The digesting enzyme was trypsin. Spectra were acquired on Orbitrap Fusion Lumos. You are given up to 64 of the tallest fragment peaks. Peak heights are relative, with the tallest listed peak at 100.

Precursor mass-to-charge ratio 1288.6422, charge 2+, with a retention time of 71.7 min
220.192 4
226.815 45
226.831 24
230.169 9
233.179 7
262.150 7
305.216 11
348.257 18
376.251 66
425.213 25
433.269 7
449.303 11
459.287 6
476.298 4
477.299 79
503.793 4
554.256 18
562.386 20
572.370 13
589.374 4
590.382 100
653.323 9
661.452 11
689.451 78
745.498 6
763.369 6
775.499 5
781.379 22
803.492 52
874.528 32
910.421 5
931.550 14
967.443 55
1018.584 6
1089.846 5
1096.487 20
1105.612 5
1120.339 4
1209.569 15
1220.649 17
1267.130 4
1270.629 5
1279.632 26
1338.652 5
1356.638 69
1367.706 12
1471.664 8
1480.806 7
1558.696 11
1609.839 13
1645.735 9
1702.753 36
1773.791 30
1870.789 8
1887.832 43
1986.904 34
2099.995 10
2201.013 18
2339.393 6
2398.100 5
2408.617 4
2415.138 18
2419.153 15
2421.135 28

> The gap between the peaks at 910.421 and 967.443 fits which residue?
For a gap of 57.022, the match is glycine (G), with residue mass 57.021.

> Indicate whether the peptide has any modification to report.
Yes; a TMTpro tag on the N-terminus.

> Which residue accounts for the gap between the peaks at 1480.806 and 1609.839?
The gap is 129.033, which matches glutamate (E), residue mass 129.043.

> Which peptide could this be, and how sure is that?
[+304.2071]-ATIVNAGSSDFLEGEQVEYSR
How sure: confident, 99%

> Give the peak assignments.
[(590.382, "b3"), (477.299, "b2"), (689.451, "b4"), (1356.638, "y11"), (376.251, "b1"), (967.443, "y8"), (803.492, "b5"), (1887.832, "y17"), (1702.753, "y15"), (1986.904, "y18"), (874.528, "b6"), (1773.791, "y16"), (1279.632, "precursor-H2O++"), (425.213, "y3"), (781.379, "y6"), (562.386, "a3"), (1096.487, "y9"), (348.257, "a1"), (2201.013, "y20"), (554.256, "y4"), (1220.649, "b10"), (1209.569, "y10"), (931.550, "b7"), (572.370, "b3-H2O"), (1609.839, "b13"), (1367.706, "b11"), (661.452, "a4"), (305.216, "intact tag"), (449.303, "a2"), (1558.696, "y13"), (2099.995, "y19"), (1645.735, "y14"), (653.323, "y5"), (1471.664, "y12"), (1870.789, "y17-NH3"), (1480.806, "b12"), (262.150, "y2"), (459.287, "b2-H2O"), (763.369, "y6-H2O"), (1018.584, "b8"), (910.421, "y7"), (1105.612, "b9"), (775.499, "a5")]

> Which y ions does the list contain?
y2, y3, y4, y5, y6, y7, y8, y9, y10, y11, y12, y13, y14, y15, y16, y17, y18, y19 and y20.

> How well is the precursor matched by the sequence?
m/z (calc) = 1288.6436; error = -1.1 ppm.

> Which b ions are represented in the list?
b1, b2, b3, b4, b5, b6, b7, b8, b9, b10, b11, b12 and b13.